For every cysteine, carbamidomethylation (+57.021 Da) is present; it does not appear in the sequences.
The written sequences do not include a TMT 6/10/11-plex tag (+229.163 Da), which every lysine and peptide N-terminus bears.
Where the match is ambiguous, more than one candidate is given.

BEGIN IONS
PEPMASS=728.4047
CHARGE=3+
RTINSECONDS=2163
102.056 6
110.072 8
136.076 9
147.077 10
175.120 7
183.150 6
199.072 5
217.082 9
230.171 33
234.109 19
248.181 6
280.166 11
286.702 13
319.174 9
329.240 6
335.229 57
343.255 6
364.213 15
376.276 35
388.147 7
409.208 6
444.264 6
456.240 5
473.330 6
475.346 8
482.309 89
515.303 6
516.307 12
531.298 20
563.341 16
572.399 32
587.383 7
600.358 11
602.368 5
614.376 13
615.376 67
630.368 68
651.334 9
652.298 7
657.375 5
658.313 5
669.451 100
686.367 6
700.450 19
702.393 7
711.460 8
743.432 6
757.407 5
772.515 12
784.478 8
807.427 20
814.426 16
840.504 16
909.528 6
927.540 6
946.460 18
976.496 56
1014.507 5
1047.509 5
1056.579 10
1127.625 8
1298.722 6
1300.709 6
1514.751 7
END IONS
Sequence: TAEVPLSEASGQDPPVK
Reliability: 99%
PTMs: only the fixed ones; Chemical formula: C90[13C]8H161N21[15N]2O32; Theoretical neutral mass: 2182.1887 Da; Error: +1.6 ppm; Measured neutral mass: 2182.192 Da; Order not shown by the fragments: T1-E3, P5-L6, S10-Q12
Ion assignments:
102.056 → imm E
230.171 → whole tag
286.702 → y3(2+)
335.229 → y4(2+)
376.276 → y1
388.147 → int(SGQD)
409.208 → int(DPPV)
475.346 → y2
531.298 → b3
572.399 → y3
602.368 → a4
630.368 → b4
669.451 → y4
784.478 → y5
840.504 → b6
909.528 → b7-18
927.540 → b7
1056.579 → b8
1127.625 → b9
1514.751 → b13
Probably co-isolated: SPSGGAAGPLLTPSQSLDGSR, 3+, precursor 728.72. Ions: y1 175.120, y3 319.174, b6 686.367, b7 757.407, b8 814.426, y9 946.460, y10 1047.509

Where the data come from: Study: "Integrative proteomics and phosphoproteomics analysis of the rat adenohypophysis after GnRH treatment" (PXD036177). Sample from Rattus norvegicus. Experimental condition: material: adenohypophysis; multiplexed conditions: negative control and GnRH (gonadorelin) treated. The digest was prepared with trypsin. How were the spectra acquired? On Q Exactive HF, using HCD.